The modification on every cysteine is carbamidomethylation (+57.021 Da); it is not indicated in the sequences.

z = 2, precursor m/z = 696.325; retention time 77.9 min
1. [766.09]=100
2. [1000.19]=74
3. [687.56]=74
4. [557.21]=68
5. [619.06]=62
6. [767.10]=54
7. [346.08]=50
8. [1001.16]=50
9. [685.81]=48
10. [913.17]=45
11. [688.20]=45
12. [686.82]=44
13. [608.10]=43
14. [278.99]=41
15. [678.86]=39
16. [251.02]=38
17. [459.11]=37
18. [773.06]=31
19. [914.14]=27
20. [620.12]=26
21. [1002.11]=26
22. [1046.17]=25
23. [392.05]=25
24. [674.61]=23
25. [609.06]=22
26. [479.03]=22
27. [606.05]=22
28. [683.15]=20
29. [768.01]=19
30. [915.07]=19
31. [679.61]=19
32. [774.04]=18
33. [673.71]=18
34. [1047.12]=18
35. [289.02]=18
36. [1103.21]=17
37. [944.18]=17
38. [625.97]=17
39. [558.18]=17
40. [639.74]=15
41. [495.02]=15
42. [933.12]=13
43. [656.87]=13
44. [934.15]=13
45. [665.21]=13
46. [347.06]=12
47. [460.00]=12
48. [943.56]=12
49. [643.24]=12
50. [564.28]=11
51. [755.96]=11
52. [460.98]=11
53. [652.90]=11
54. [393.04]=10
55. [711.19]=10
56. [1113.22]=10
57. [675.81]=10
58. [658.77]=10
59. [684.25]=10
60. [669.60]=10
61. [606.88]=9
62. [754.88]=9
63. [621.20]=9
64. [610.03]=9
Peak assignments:
289.02 → y2 +NR
346.08 → y3 +G
459.11 → y4 +L
619.06 → y5 +C
766.09 → y6 +F
913.17 → y7 +F
1000.19 → y8 +S
1113.22 → y9 +L
557.21 → y9²⁺
278.99 → b2 +DY
392.05 → b3 +L
479.03 → b4 +S
625.97 → b5 +F
773.06 → b6 +F
933.12 → b7 +C
1046.17 → b8 +L
1103.21 → b9 +G
608.10 → b5-H2O
251.02 → a2
460.00 → y4+i
609.06 → b5-H2O+i
620.12 → y5+i
767.10 → y6+i
774.04 → b6+i
914.14 → y7+i
1001.16 → y8+i
1047.12 → b8+i
Likeliest peptide: DYLSFFCLGNR, probability 99%
Modified residues: only the fixed ones | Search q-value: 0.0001 | Stretches of unproven order: D1-Y2, N10-R11

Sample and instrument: Enzymatic digestion was performed using trypsin. Fragmentation was done with CID. Fragment masses are of low resolution, good to about 0.5 m/z.